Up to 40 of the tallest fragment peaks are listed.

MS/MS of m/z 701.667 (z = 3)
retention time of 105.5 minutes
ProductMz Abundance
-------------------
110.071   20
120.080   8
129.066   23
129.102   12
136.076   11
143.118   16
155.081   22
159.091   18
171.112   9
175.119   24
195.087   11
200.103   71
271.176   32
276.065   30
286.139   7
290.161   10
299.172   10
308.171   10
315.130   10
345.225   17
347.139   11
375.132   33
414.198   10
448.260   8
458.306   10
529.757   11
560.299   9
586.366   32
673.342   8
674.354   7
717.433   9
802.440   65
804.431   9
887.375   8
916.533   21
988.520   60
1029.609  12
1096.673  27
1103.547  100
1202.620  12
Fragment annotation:
y1	175.119
y10^2	529.757
b2	171.112
a2	143.118
imm. Y	136.076
Peptide matches:
1. GIPELEQYDPPELADSSSR, 0.60
Measured neutral mass: 2101.979 Da
Likely also present: AGAVDWTDQLGLR, 2+, precursor 701.36. Ions: b2 129.066, b3 200.103, b4 299.172, y3 345.225, b5 414.198, y4 458.306, y5 586.366, y7 802.440, y8 988.520, y9 1103.547, y10 1202.620

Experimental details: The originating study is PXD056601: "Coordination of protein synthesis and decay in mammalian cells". Biological source: Mus musculus. For digestion, trypsin was used. Fragmentation was carried out by HCD, with Orbitrap Exploris 480 as the instrument.